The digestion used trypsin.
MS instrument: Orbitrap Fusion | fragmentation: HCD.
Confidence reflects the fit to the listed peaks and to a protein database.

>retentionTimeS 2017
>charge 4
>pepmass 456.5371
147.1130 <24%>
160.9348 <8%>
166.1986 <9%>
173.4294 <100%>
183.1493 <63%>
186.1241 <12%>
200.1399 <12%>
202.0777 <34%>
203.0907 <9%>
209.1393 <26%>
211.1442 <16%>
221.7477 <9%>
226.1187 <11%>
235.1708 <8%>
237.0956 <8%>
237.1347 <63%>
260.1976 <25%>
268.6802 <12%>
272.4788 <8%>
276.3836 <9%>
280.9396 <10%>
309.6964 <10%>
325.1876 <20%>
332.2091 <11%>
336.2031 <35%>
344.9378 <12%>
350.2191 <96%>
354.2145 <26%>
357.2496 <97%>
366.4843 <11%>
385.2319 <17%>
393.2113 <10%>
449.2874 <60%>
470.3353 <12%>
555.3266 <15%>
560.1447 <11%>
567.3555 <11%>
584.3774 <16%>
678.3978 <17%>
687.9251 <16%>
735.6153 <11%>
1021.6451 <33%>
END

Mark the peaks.
y_1+ (147.11), internal-PI-CO (183.15), internal-GK (186.12), internal-VH-CO (209.14), internal-PI (211.14), internal-PAG (226.12), internal-VH (237.13), y_2+ (260.20), internal-PIN (325.19), b_3-H2O+ (332.21), internal-VHV (336.20), b_3+ (350.22), internal-PAGK (354.21), y_3+ (357.25), b_4+ (449.29), y_4+ (470.34), b_11-NH3++ (555.33), y_5-NH3+ (567.36), y_5+ (584.38), y_13++ (687.93), y_9+ (1021.65)

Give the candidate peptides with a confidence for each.
  IVHVPAGKPININIPIK (0.99)

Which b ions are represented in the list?
b3 and b4.

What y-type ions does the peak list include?
y1, y2, y3, y4, y5, y9 and y13.

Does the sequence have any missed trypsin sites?
The peptide contains none.

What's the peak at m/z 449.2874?
Peak at m/z 449.2874, assigned b_4+: the first 4 residues (IVHV), charge 1+.